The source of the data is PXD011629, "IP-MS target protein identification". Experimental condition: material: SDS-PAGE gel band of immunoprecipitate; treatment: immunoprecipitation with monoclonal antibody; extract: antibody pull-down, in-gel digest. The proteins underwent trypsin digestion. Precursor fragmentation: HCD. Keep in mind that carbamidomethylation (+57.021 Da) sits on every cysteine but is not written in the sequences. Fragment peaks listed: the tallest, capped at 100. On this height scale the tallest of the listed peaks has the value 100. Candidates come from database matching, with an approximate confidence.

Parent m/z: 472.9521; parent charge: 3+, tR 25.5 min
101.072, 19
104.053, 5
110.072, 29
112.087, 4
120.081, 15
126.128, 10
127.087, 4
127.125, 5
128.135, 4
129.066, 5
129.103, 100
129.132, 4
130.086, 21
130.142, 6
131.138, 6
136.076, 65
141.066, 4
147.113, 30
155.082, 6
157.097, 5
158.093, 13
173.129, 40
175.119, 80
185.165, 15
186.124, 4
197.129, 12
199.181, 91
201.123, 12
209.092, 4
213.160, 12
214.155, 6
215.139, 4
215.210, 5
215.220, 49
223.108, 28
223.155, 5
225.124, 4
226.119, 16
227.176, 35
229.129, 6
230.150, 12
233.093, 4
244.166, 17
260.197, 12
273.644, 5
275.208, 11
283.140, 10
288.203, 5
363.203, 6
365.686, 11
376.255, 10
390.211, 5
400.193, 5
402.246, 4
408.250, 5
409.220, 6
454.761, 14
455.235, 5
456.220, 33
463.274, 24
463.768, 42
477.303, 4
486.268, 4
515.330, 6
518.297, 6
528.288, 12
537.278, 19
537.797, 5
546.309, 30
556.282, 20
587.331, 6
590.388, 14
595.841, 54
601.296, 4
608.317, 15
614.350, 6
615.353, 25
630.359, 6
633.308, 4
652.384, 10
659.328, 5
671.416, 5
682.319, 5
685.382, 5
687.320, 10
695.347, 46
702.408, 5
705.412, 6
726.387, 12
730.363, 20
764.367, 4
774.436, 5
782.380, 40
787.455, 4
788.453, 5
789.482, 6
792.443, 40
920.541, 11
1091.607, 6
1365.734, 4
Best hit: LLVGNKSDLTTKK [99%]
PTMs: none | Error: -0.2 ppm | Intensity explained: 33% | Bond coverage: 11 of 12
Annotation: 147.11 is y1+ | 275.21 is y2+ | 376.26 is y3+ | 477.30 is y4+ | 590.39 is y5+ | 705.41 is y6+ | 792.44 is y7+ | 920.54 is y8+ | 1091.61 is y10+ | 546.31 is y10++ | 595.84 is y11++ | 652.38 is y12++ | 227.18 is b2+ | 129.10 is y1-H2O+ | 130.09 is y1-NH3+ | 230.15 is y4-H2O++ | 774.44 is y7-H2O+ | 537.80 is y10-NH3++ | 587.33 is y11-NH3++ | 199.18 is a2+
Probably mixed in: YSSAFTNR, 2+, precursor 473.23. Ions: 175.12 is y1+ | 390.21 is y3+ | 537.28 is y4+ | 608.32 is y5+ | 695.35 is y6+ | 782.38 is y7+